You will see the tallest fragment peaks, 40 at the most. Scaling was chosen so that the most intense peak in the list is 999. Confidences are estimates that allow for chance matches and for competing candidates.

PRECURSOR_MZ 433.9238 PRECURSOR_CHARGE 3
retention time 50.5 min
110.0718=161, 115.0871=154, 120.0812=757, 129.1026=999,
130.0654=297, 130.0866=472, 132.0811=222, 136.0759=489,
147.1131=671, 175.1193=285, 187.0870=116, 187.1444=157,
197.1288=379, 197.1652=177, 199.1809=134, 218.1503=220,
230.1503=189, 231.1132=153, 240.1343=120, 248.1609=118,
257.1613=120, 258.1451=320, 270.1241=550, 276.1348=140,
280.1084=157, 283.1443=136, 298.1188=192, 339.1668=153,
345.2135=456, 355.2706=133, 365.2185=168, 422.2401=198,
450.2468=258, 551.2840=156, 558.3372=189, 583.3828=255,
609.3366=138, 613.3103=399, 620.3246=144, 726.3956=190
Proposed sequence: KLLLDPSSTPTK (confidence 0.99)
Formula: C58H102N14O19
Theoretical neutral mass: 1298.7446 Da
Intensity explained: 35%
Cleavages seen: 6 of 11
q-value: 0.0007
Protein: Ragulator complex protein LAMTOR1 (Lamtor1, Q9CQ22)
Species: Mus musculus
Precursor neutral mass: 1298.750 Da
Fragment assignments:
y1 +K	147.1131
y2 +T	248.1609
y3 +P	345.2135
y6 +SST	620.3246
b3 +KLL	355.2706
b5 +LD	583.3828
y1-H2O	129.1026
y1-NH3	130.0866
y2-H2O	230.1503
y5-H2O++	258.1451

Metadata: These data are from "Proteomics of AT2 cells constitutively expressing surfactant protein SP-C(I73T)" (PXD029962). The sample was obtained from Mus musculus. The sample: strain: C57BL/6J; material: isolated lung alveolar type 2 cells; genotype: Sftpc I73T knock-in (I73T/CreERT). For digestion, trypsin was used. Instrument and fragmentation method: Q Exactive HF, HCD.